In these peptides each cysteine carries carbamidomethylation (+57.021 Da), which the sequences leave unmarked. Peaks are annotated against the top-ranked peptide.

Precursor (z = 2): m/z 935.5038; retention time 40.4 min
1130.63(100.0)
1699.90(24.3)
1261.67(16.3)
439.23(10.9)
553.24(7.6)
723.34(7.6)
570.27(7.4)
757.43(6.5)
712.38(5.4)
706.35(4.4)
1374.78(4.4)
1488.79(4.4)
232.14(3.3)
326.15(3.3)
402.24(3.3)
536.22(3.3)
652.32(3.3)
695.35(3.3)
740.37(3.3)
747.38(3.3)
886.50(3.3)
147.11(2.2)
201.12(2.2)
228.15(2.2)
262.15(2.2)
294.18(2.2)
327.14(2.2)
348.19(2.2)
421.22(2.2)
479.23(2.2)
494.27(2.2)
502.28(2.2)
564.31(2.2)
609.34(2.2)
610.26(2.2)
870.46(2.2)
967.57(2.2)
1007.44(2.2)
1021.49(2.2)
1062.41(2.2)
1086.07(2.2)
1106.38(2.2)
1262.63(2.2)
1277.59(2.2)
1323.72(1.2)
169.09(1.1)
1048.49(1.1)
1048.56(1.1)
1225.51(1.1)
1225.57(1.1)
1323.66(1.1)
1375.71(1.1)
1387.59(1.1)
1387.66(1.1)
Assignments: y2 +GR (232.14) | y4 +AV (402.24) | y7 +QQV (757.43) | y10 +PYI (1130.63) | y11 +M (1261.67) | y12 +L (1374.78) | y13 +N (1488.79) | y15 +PN (1699.90) | b6 (609.34) | b7 +M (740.37) | b5-17 (479.23) | b7-17 (723.34) | a7 (712.38) | IPNN internal (439.23) | PNNLM internal (570.27)
Proposed sequence: GIPNNLMPYIQQVAVGR (confidence 0.95); else GIPNNLMPFVQQVAVSR (confidence 0.05)
Molecular formula: C83H136N24O23S; Precursor error: -0.0 ppm; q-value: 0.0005

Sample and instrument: Origin (species): Actinidia chinensis. Conditions of this sample: material: extracellular vesicles from pollen; treatment: germinated pollen; medium: germination medium (10% sucrose, boric acid, calcium nitrate). Proteins were digested with trypsin. The mass spectrometer used for acquisition was TripleTOF 6600.